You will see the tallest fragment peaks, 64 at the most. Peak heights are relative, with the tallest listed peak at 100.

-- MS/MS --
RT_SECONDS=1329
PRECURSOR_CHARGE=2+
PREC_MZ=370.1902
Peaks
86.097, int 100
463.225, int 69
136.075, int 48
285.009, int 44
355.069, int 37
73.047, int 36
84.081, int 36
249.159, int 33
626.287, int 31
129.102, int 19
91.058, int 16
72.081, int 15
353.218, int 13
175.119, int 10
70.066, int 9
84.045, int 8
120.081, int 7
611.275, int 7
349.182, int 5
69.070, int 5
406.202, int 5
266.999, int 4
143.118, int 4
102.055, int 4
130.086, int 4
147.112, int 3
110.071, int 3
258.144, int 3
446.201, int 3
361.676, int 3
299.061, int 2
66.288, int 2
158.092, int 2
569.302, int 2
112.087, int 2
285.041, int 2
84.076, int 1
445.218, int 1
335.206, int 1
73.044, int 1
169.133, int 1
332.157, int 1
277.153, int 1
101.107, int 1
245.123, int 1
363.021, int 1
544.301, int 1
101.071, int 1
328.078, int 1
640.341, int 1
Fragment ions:
y1+ 175.119
y3+ 349.182
y4+ 406.202
y5+ 463.225
y6+ 626.287
b2+ 277.153
y1-NH3+ 158.092
y2-NH3+ 245.123
y3-NH3+ 332.157
y5-H2O+ 445.218
y5-NH3+ 446.201
a2+ 249.159
p-NH3++ 361.676
Imm-L/I 86.097
Imm-R-NH3 112.087
Imm-Y 136.075
Peptide: IYGGSSR
Estimated confidence: confident, 99%
Molecular formula: C31H50N10O11 | Calculated mass: 738.3661 Da | Matched intensity: 52% | Bond coverage: 5 of 6 | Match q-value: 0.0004 | Precursor neutral mass: 738.366 Da | Order not shown by the fragments: none

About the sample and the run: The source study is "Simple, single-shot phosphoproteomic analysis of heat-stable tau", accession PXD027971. The study covers Macaca mulatta and Rattus norvegicus. Sample details: material: dorsolateral prefrontal cortex; time: 15.5 years of age; age group: young; extract: heat-stable fraction, total lysate (unenriched). Proteolysis: trypsin. MS/MS acquired on Q Exactive.